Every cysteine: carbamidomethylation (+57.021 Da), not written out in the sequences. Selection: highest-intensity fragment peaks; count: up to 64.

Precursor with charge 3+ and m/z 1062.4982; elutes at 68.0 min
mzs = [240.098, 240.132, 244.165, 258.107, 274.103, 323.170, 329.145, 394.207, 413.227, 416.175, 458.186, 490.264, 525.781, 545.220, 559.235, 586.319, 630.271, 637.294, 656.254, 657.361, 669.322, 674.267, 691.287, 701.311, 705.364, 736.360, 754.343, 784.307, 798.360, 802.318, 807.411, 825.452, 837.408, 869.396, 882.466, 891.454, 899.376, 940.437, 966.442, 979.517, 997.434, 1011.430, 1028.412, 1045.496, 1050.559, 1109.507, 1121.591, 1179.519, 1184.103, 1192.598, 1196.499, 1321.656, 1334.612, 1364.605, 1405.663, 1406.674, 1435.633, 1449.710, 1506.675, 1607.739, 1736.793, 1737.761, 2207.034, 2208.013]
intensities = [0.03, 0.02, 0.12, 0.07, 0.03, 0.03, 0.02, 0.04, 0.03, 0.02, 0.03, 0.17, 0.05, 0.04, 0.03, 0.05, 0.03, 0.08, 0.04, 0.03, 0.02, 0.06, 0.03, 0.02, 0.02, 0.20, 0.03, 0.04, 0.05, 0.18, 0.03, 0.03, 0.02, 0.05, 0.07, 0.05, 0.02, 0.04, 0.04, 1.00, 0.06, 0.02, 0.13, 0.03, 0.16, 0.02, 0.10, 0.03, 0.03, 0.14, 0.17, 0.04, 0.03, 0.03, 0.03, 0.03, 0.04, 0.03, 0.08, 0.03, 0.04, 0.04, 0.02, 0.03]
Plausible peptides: {"SEGAAEEQPEPAPAAATEQEAAAPGPAAGGEVPK": "99%"}
Mods: none | Molecular formula: C134H209N37O53 | Precursor mass error: -2.2 ppm | Intensity explained: 74% | Bond coverage: 22 of 33 | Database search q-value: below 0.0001 | From protein: Brain abundant, membrane attached signal protein 1 (LOC113833947, A0A8C2LTY0) | Organism: Cricetulus griseus | Residues the ladder does not order: S1-G3, P11-A12, P13-A14, E20-A21, P26-A27, G29-V32, P33-K34
Labelled peaks: y11 = 979.517, b8 = 802.318, y11^2+ = 490.264, b12 = 1196.499, y12 = 1050.559, y26^2+ = 1192.598, b10 = 1028.412, y2 = 244.165, y13 = 1121.591, b16 = 1506.675, int. EQ = 258.107, y10 = 882.466, b7 = 674.267, y6 = 586.319, y12^2+ = 525.781, b8-H2O = 784.307, int. PGPAA = 394.207, y15 = 1321.656, b7-H2O = 656.254, b15 = 1435.633, b6 = 545.220, b18 = 1736.793, b14 = 1364.605, int. APGP = 323.170, b17 = 1607.739, int. EQ-H2O = 240.098, int. AEEQ = 458.186, y9^2+ = 413.227, y16 = 1449.710, b3 = 274.103, y7 = 657.361, y9 = 825.452, b9 = 899.376, int. QEA = 329.145, int. APA = 240.132, b5 = 416.175

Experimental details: Organism: Cricetulus griseus. Sample details: strain: CHO-K1 (monoclonal antibody producing); material: cells; medium: SFM-II; treatment: temperature shift to 31 °C. The protease used was trypsin. MS instrument: Orbitrap Eclipse | fragmentation: HCD.